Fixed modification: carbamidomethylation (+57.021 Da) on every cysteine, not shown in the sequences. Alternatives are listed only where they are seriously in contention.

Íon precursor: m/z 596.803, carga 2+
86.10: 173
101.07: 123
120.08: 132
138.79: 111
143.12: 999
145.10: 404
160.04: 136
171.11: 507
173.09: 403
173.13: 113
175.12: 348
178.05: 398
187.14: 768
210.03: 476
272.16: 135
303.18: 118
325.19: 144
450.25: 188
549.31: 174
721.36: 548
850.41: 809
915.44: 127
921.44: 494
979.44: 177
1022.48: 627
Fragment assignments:
y1 +R 175.12
y3 +GA 303.18
y4 +F 450.25
y5 +V 549.31
y7 +GD 721.36
y8 +E 850.41
y9 +A 921.44
y10 +T 1022.48
b2 +AV 171.11
b3 +T 272.16
b4-H2O 325.19
a2 143.12
int(TA-CO) 145.10
int(TA) 173.09
imm. F 120.08
Proposed peptide: AVTAEGDVFGAR
Estimated confidence: 99%
Modified residues: none; Elemental formula: C51H81N15O18; Intensity explained: 70%; Source protein: Chromosome partition protein Smc (smc, A0A9R0U792); Location: 634-645; Measured neutral mass: 1191.591 Da

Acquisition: The biological material was derived from Amycolatopsis mediterranei S699. Sample conditions: material: cells. Digestion of the proteins employed trypsin. Run on Q Exactive.